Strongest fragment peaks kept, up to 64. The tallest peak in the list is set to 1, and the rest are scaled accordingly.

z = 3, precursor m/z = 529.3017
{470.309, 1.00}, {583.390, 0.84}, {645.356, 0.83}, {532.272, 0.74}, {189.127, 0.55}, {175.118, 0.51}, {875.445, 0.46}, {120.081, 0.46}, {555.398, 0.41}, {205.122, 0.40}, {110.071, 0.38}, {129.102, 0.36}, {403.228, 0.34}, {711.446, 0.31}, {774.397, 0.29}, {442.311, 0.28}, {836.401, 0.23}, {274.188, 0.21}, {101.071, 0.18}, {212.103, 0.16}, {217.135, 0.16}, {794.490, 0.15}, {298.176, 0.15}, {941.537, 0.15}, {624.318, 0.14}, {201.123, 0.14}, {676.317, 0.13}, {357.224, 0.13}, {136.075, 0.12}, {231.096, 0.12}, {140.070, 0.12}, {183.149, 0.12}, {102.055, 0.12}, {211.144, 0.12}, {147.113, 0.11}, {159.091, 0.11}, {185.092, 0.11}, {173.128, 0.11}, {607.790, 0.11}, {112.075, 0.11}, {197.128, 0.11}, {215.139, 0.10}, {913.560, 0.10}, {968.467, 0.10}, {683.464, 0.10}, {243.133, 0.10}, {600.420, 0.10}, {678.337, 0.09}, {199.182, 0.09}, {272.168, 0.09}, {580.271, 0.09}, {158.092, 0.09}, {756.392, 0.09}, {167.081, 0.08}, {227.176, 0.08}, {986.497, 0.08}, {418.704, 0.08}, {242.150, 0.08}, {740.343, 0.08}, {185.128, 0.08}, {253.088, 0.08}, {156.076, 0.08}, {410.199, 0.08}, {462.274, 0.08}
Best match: RLSLLQTELEEVR (almost certain, 99%)
Modified residues: none | Chemical formula: C68H120N20O23 | Monoisotopic mass: 1584.8835 Da | Mass error: -0.2 ppm | Explained intensity: 59% | Measured neutral mass: 1584.883 Da | Order not fixed by the main ion series: R1-S3
Peak assignments:
mz,ion
101.071,immonium Q
102.055,immonium E
158.092,y1-NH3+
173.128,internal LS-CO
175.118,y1+
199.182,internal LL-CO
201.123,internal LS
215.139,internal EL-CO
227.176,internal LL
231.096,internal TE
242.150,internal LQ
243.133,internal EL
274.188,y2+
357.224,b3+
403.228,y3+
442.311,a4+
462.274,b8-H2O++
470.309,b4+
532.272,y4+
555.398,a5+
583.390,b5+
645.356,y5+
711.446,b6+
756.392,y6-H2O+
774.397,y6+
794.490,b7-H2O+
875.445,y7+
941.537,b8+

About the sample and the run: Conditions of this sample: run type: standard. Fragmentation mode: HCD. Material: synthetic peptides.